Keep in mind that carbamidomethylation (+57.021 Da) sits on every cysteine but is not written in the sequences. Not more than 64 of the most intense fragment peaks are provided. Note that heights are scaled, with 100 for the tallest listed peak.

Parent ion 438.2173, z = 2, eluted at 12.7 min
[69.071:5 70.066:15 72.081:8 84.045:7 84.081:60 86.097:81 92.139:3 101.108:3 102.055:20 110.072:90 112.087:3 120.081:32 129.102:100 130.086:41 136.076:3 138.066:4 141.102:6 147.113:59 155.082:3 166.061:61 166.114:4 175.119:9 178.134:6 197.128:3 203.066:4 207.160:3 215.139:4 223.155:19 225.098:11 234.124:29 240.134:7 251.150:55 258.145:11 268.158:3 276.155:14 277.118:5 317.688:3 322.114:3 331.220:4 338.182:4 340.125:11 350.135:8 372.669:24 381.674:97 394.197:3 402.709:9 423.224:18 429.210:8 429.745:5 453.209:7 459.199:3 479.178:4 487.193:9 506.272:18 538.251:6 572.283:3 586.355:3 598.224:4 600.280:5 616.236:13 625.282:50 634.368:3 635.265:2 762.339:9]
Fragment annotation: imm. E-H2O (84.045); imm. K-NH3 (84.081); imm. L/I (86.097); imm. K (101.108); imm. E (102.055); imm. H (110.072); imm. F (120.081); y1-H2O (129.102); y1-NH3 (130.086); y1 (147.113); internal-SD (203.066); a2 (223.155); internal-HS (225.098); b2 (251.150); y2-H2O (258.145); y2 (276.155); internal-FE (277.118); internal-HSD-H2O (322.114); b3 (338.182); internal-HSD (340.125); internal-SDF (350.135); y6-H2O++ (372.669); y6++ (381.674); y3 (423.224); prec-H2O++ (429.210); b4 (453.209); internal-SDFE (479.178); internal-HSDF (487.193); y4 (538.251); a5 (572.283); b5 (600.280); y5 (625.282); y6 (762.339)
Leading candidate: IHSDFEK
Confidence in the match: 99%
Formula: C39H58N10O13; Theoretical neutral mass: 874.4185 Da; Bond coverage: 6 of 6; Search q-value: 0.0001; Source protein: Ribosome-binding ATPase YchF (ychF, A3DDT2); Position in protein: 309-315; Taxon: Acetivibrio thermocellus; Observed mass: 874.420 Da; Stretches of unproven order: none

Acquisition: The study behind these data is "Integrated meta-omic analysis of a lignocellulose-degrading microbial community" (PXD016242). The sample: organism: SEM1b microbial consortium (Ruminiclostridium thermocellum, Coprothermobacter proteolyticus, Methanothermobacter thermautotrophicus and others); material: cells from culture; medium: spruce cellulose medium; time: 23 h. The proteins underwent trypsin digestion. Fragmentation was carried out by HCD, with Q Exactive as the instrument.